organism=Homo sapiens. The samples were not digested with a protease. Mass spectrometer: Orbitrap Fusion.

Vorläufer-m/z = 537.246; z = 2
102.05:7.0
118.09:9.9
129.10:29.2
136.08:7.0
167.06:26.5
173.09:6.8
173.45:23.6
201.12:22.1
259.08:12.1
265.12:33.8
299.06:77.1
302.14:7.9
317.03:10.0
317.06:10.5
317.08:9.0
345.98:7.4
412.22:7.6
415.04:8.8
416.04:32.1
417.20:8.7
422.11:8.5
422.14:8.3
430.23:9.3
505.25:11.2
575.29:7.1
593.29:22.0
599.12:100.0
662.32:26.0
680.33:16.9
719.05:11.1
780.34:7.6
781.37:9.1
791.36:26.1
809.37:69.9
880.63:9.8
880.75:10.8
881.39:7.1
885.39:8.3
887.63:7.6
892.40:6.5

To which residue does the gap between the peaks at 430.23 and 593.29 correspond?
Taking the difference yields 163.06, in agreement with tyrosine (Y), residue mass 163.06.

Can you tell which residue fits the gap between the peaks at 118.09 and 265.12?
Subtraction gives 147.03, which matches the residue mass of methionine (M) with oxidation (147.04).

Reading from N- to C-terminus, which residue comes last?
Valine (V).

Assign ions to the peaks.
809.37 [b7], 265.12 [y2], 791.36 [b7-H2O], 662.32 [b6-H2O], 201.12 [y2-CH4SO], 593.29 [b5], 680.33 [b6], 505.25 [precursor-CH4SO++], 118.09 [y1], 430.23 [b4], 417.20 [y4-CH4SO], 302.14 [int(TAE)], 780.34 [y7-CH4SO], 412.22 [b4-H2O], 575.29 [b5-H2O], 881.39 [y8-CH4SO], 102.05 [immonium E], 136.08 [immonium Y], 892.40 [b8-CH4SO]

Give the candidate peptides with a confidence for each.
1. KTAEYSEM(+15.99)V: 99%

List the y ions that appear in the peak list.
y1 and y2.

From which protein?
Intermembrane lipid transfer protein VPS13D (VPS13D, Q5THJ4), residues 1332 to 1340.

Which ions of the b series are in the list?
b4, b5, b6 and b7.